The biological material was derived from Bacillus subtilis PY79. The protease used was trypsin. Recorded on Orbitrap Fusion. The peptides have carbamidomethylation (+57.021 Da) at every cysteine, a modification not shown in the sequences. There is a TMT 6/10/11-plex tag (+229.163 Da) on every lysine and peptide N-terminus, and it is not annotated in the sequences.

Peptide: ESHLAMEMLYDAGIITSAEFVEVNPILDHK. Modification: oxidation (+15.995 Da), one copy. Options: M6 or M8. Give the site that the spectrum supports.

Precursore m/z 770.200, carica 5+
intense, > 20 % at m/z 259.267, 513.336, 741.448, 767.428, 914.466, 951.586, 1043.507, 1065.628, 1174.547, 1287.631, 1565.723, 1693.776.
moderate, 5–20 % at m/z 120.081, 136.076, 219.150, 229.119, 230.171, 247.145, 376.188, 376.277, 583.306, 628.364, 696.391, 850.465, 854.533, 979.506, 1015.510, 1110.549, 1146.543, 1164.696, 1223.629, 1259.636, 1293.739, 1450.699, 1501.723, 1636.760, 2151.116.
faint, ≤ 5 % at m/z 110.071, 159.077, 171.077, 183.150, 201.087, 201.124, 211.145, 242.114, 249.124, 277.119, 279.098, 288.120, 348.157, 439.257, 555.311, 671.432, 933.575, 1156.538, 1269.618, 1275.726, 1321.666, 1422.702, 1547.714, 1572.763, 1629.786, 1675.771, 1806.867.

For b6 at 914.466 and b7 at 1043.507, M6 gives a match and placement on M8 gives none. The modification is placed on M6, which gives ESHLAM[Oxidation]EMLYDAGIITSAEFVEVNPILDHK.

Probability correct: 99%
Annotated peaks: 1043.51 [b7] | 1174.55 [b8] | 1565.72 [b11] | 1287.63 [b9] | 951.59 [y6] | 513.34 [y2] | 1693.78 [b13] | 767.43 [b5] | 1065.63 [y7] | 914.47 [b6] | 741.45 [y4] | 696.39 [b4] | 628.36 [y3] | 583.31 [b3] | 1636.76 [b12] | 376.28 [y1] | 979.51 [b7-CH4SO] | 1110.55 [b8-CH4SO] | 1450.70 [b10] | 1293.74 [y9] | 230.17 [whole tag] | 1501.72 [b11-CH4SO] | 1164.70 [y8] | 1015.51 [a7] | 1259.64 [a9] | 120.08 [Imm-F] | 1223.63 [b9-CH4SO] | 376.19 [int. EFV] | 136.08 [Imm-Y] | 219.15 [int. FV-CO] | 850.47 [b6-CH4SO] | 854.53 [y5] | 229.12 [int. VE] | 247.15 [int. FV] | 1422.70 [a10] | 555.31 [a3] | 1629.79 [b13-CH4SO] | 277.12 [int. EF] | 933.58 [y6-H2O] | 183.15 [int. PI-CO] | 1269.62 [b9-H2O] | 1275.73 [y9-H2O] | 288.12 [int. SAE] | 1156.54 [b8-H2O] | 201.09 [int. AE] | 201.12 [int. VE-CO] | 249.12 [int. EF-CO] | 1547.71 [b11-H2O] | 1675.77 [b13-H2O] | 279.10 [int. YD] | 159.08 [int. SA] | 211.15 [int. PI] | 1806.87 [b14] | 439.26 [int. PILD] | 1572.76 [b12-CH4SO] | 348.16 [int. AEF] | 110.07 [Imm-H]